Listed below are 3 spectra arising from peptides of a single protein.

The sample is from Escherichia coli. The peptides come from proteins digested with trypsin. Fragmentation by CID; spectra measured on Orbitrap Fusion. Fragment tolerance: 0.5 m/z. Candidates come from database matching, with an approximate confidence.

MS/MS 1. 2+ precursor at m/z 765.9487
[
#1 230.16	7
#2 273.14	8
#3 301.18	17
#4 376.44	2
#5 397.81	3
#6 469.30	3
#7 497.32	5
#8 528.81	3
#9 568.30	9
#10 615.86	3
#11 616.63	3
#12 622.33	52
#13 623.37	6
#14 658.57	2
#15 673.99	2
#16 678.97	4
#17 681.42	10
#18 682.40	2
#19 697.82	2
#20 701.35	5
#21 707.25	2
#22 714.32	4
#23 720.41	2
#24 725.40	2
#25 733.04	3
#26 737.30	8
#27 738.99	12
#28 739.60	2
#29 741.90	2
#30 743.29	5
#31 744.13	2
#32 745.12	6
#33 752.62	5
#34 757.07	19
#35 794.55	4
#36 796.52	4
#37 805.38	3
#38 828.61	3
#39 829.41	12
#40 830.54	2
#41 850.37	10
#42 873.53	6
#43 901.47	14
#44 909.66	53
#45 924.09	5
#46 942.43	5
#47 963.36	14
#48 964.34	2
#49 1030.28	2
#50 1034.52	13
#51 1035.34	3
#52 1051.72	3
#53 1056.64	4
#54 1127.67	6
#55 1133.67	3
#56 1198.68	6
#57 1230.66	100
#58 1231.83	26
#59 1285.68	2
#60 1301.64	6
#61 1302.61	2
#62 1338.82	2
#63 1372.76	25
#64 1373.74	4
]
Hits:
#1 [+229.1629]-APVALLDFAASAR 99%
Fragment ions:
[
#1 230.16	7 ?
#2 273.14	8 a(1)
#3 301.18	17 b(1)
#4 376.44	2 ?
#5 397.81	3 ?
#6 469.30	3 a(3)
#7 497.32	5 b(3)
#8 528.81	3 ?
#9 568.30	9 b(4)
#10 615.86	3 y(12)^2
#11 616.63	3 ?
#12 622.33	52 y(6)
#13 623.37	6 y(6) isotope
#14 658.57	2 ?
#15 673.99	2 ?
#16 678.97	4 ?
#17 681.42	10 b(5)
#18 682.40	2 b(5) isotope
#19 697.82	2 ?
#20 701.35	5 ?
#21 707.25	2 ?
#22 714.32	4 ?
#23 720.41	2 ?
#24 725.40	2 ?
#25 733.04	3 ?
#26 737.30	8 y(7)
#27 738.99	12 ?
#28 739.60	2 ?
#29 741.90	2 ?
#30 743.29	5 ?
#31 744.13	2 ?
#32 745.12	6 ?
#33 752.62	5 ?
#34 757.07	19 precursor-H2O^2
#35 794.55	4 b(6)
#36 796.52	4 ?
#37 805.38	3 ?
#38 828.61	3 ?
#39 829.41	12 ?
#40 830.54	2 ?
#41 850.37	10 y(8)
#42 873.53	6 ?
#43 901.47	14 ?
#44 909.66	53 b(7)
#45 924.09	5 ?
#46 942.43	5 ?
#47 963.36	14 y(9)
#48 964.34	2 y(9) isotope
#49 1030.28	2 ?
#50 1034.52	13 y(10)
#51 1035.34	3 y(10) isotope
#52 1051.72	3 ?
#53 1056.64	4 b(8)
#54 1127.67	6 b(9)
#55 1133.67	3 y(11)
#56 1198.68	6 b(10)
#57 1230.66	100 y(12)
#58 1231.83	26 y(12) isotope
#59 1285.68	2 b(11)
#60 1301.64	6 ?
#61 1302.61	2 ?
#62 1338.82	2 b(12)-H2O
#63 1372.76	25 ?
#64 1373.74	4 ?
]

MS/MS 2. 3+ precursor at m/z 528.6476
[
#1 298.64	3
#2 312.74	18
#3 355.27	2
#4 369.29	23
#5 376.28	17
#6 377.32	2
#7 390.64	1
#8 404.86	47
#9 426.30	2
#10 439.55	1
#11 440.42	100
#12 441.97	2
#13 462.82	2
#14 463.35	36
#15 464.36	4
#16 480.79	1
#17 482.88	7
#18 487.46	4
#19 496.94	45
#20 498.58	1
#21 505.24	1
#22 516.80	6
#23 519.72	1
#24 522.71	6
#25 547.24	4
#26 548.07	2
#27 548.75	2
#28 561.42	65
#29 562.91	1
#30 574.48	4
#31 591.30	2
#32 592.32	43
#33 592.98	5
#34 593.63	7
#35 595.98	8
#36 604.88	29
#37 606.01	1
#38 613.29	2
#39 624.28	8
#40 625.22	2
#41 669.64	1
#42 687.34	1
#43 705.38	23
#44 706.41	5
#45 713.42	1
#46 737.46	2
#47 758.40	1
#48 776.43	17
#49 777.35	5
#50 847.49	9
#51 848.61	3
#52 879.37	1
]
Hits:
#1 [+229.1629]-DAAHLAALESK[+229.1629] 99%
Fragment ions:
[
#1 298.64	3 ?
#2 312.74	18 b(4)^2
#3 355.27	2 ?
#4 369.29	23 b(5)^2
#5 376.28	17 y(1)
#6 377.32	2 y(1) isotope
#7 390.64	1 ?
#8 404.86	47 b(6)^2
#9 426.30	2 ?
#10 439.55	1 ?
#11 440.42	100 b(7)^2
#12 441.97	2 ?
#13 462.82	2 ?
#14 463.35	36 y(2)
#15 464.36	4 y(2) isotope
#16 480.79	1 ?
#17 482.88	7 ?
#18 487.46	4 ?
#19 496.94	45 b(8)^2
#20 498.58	1 ?
#21 505.24	1 ?
#22 516.80	6 ?
#23 519.72	1 ?
#24 522.71	6 ?
#25 547.24	4 ?
#26 548.07	2 ?
#27 548.75	2 ?
#28 561.42	65 b(9)^2
#29 562.91	1 ?
#30 574.48	4 ?
#31 591.30	2 ?
#32 592.32	43 y(3)
#33 592.98	5 ?
#34 593.63	7 ?
#35 595.98	8 ?
#36 604.88	29 b(10)^2
#37 606.01	1 ?
#38 613.29	2 ?
#39 624.28	8 b(4)
#40 625.22	2 b(4) isotope
#41 669.64	1 ?
#42 687.34	1 ?
#43 705.38	23 y(4)
#44 706.41	5 y(4) isotope
#45 713.42	1 ?
#46 737.46	2 ?
#47 758.40	1 ?
#48 776.43	17 y(5)
#49 777.35	5 y(5) isotope
#50 847.49	9 y(6)
#51 848.61	3 y(6) isotope
#52 879.37	1 ?
]

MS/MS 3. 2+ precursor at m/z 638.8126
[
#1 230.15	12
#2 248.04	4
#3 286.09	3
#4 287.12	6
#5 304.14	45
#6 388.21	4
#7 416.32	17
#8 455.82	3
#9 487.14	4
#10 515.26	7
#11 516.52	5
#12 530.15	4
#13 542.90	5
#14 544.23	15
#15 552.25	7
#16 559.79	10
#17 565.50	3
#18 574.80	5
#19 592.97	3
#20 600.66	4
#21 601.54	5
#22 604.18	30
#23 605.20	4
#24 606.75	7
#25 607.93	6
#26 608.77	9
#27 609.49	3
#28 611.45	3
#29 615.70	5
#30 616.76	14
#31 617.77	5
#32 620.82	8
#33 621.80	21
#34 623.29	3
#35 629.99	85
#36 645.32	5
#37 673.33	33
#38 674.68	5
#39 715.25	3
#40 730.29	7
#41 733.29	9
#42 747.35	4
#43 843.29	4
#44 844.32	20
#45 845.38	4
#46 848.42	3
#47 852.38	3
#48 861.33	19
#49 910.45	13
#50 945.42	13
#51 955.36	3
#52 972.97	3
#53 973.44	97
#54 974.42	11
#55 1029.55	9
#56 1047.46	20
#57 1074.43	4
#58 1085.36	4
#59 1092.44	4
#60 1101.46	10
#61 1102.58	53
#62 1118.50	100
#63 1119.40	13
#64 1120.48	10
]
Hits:
#1 [+229.1629]-WQEGNEER 99%
Fragment ions:
[
#1 230.15	12 ?
#2 248.04	4 ?
#3 286.09	3 y(2)-H2O
#4 287.12	6 y(2)-NH3
#5 304.14	45 y(2)
#6 388.21	4 a(1)
#7 416.32	17 b(1)
#8 455.82	3 ?
#9 487.14	4 ?
#10 515.26	7 ?
#11 516.52	5 ?
#12 530.15	4 y(4)-NH3
#13 542.90	5 ?
#14 544.23	15 b(2)
#15 552.25	7 ?
#16 559.79	10 ?
#17 565.50	3 ?
#18 574.80	5 ?
#19 592.97	3 ?
#20 600.66	4 ?
#21 601.54	5 ?
#22 604.18	30 y(5)
#23 605.20	4 y(5) isotope
#24 606.75	7 ?
#25 607.93	6 ?
#26 608.77	9 ?
#27 609.49	3 ?
#28 611.45	3 ?
#29 615.70	5 ?
#30 616.76	14 ?
#31 617.77	5 ?
#32 620.82	8 ?
#33 621.80	21 ?
#34 623.29	3 ?
#35 629.99	85 precursor-H2O^2
#36 645.32	5 a(3)
#37 673.33	33 b(3)
#38 674.68	5 ?
#39 715.25	3 y(6)-H2O
#40 730.29	7 b(4)
#41 733.29	9 y(6)
#42 747.35	4 ?
#43 843.29	4 y(7)-H2O
#44 844.32	20 b(5) or y(7)-NH3
#45 845.38	4 ?
#46 848.42	3 ?
#47 852.38	3 ?
#48 861.33	19 y(7)
#49 910.45	13 ?
#50 945.42	13 a(6)
#51 955.36	3 b(6)-H2O
#52 972.97	3 ?
#53 973.44	97 b(6)
#54 974.42	11 b(6) isotope
#55 1029.55	9 ?
#56 1047.46	20 ?
#57 1074.43	4 ?
#58 1085.36	4 b(7)-NH3
#59 1092.44	4 ?
#60 1101.46	10 ?
#61 1102.58	53 b(7)
#62 1118.50	100 ?
#63 1119.40	13 ?
#64 1120.48	10 ?
]

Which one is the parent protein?
Phosphoribosylformylglycinamidine synthase (purL, Q8XA46).

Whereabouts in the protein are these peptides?
APVALLDFAASAR (701-713), WQEGNEER (785-792), DAAHLAALESK (1205-1215).

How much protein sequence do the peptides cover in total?
2% coverage, from 32 of 1295 residues.